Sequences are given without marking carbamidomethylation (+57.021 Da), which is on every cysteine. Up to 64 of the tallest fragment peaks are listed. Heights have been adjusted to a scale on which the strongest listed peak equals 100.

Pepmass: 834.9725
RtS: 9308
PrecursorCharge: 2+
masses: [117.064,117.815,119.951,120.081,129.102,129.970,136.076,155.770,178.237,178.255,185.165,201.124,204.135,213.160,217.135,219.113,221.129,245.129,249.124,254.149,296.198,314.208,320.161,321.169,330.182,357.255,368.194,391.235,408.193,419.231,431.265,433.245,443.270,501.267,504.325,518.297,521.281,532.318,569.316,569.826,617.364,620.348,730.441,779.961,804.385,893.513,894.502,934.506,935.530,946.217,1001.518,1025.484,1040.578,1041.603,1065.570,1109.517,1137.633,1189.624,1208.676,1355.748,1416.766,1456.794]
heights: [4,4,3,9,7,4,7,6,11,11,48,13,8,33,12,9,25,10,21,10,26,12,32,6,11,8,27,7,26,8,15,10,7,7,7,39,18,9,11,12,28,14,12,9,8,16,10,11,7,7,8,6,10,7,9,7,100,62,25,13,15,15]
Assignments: {"immonium F": 120.081, "y(1)-H2O+": 129.102, "immonium Y": 136.076, "a(2)+": 185.165, "int. VT": 201.124, "y(2)+": 204.135, "b(2)+": 213.160, "int. PF-CO": 217.135, "int. FA": 219.113, "int. TF-CO": 221.129, "int. PF": 245.129, "int. TF": 249.124, "b(3)-H2O+": 296.198, "b(3)+": 314.208, "int. TFA": 320.161, "int. PFY": 408.193, "int. VTFA": 419.231, "y(4)+": 431.265, "b(4)-H2O+": 443.270, "y(5)-NH3+": 501.267, "y(5)+": 518.297, "int. PFYL": 521.281, "b(5)+": 532.318, "y(10)++": 569.316, "y(6)+": 617.364, "int. PFYLV": 620.348, "y(7)+": 730.441, "y(8)+": 893.513, "y(9)+": 1040.578, "y(10)+": 1137.633, "y(11)+": 1208.676, "y(12)+": 1355.748, "y(13)+": 1456.794}
Proposed peptide: IVTFAPFYLVSNLGK [0.99]
Modified residues: none | Monoisotopic mass: 1667.9287 Da | Mass error: +1.1 ppm | Share of listed intensity explained: 68% | Cleavages seen: 11 of 14 | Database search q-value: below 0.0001 | Neutral mass: 1667.930 Da | Residues the ladder does not order: I1-V2, N12-L13, G14-K15

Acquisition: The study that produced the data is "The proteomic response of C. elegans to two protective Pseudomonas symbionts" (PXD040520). Taxonomy: Caenorhabditis elegans. The enzyme used for digestion was trypsin. The spectra come from Orbitrap Fusion Lumos, and fragmentation was by HCD.